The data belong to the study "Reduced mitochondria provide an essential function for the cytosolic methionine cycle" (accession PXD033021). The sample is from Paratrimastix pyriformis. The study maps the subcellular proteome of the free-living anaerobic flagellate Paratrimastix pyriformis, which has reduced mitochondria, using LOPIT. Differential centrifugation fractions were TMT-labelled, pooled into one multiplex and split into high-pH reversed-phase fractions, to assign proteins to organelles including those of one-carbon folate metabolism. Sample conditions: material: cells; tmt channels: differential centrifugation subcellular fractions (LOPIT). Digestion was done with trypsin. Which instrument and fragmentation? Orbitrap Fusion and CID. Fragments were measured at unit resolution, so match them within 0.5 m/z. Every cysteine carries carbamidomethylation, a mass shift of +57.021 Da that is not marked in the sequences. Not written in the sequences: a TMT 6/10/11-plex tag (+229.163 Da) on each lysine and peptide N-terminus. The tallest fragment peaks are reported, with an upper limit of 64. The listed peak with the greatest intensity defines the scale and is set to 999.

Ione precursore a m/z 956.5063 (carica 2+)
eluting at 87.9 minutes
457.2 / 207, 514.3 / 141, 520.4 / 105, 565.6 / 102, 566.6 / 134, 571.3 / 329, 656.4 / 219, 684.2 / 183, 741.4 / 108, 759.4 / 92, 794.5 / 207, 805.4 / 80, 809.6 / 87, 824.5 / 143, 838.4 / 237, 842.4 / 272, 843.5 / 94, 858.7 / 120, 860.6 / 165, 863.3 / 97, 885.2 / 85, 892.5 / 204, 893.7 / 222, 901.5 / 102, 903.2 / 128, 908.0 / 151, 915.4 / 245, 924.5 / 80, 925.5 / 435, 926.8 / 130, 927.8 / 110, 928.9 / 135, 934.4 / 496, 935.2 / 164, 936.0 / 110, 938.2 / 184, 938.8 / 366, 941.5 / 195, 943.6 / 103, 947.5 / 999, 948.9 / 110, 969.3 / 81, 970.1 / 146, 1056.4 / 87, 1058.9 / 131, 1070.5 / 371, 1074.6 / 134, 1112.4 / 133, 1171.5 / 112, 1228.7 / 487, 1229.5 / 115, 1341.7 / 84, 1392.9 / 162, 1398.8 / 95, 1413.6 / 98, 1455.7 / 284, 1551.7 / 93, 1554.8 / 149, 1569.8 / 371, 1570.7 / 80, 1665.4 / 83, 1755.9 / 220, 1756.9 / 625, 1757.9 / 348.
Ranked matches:
  LNGGLGTTMGCTGSK (almost certain, 99%)
Mods: only the fixed ones; Molecular formula: C73[13C]8H140N20[15N]2O26S2; Share of listed intensity explained: 45%; Cleavages seen: 10 of 14; Protein match: UTP--glucose-1-phosphate uridylyltransferase (PAPYR_4416, A0ABQ8UMH6); Protein positions: 81-95; Organism: Paratrimastix pyriformis
Assignments: 520.4 -> y(3), 838.4 -> y(6), 1070.5 -> y(8), 1171.5 -> y(9), 1228.7 -> y(10), 1341.7 -> y(11), 1455.7 -> y(13), 1569.8 -> y(14), 457.2 -> b(2), 514.3 -> b(3), 571.3 -> b(4), 741.4 -> b(6), 842.4 -> b(7), 943.6 -> b(8), 1074.6 -> b(9), 1551.7 -> y(14)-H2O, 824.5 -> b(7)-H2O, 925.5 -> b(8)-H2O, 656.4 -> a(5), 947.5 -> parent-H2O(2+), 843.5 -> b(7) M+1, 1229.5 -> y(10) M+1, 1570.7 -> y(14) M+1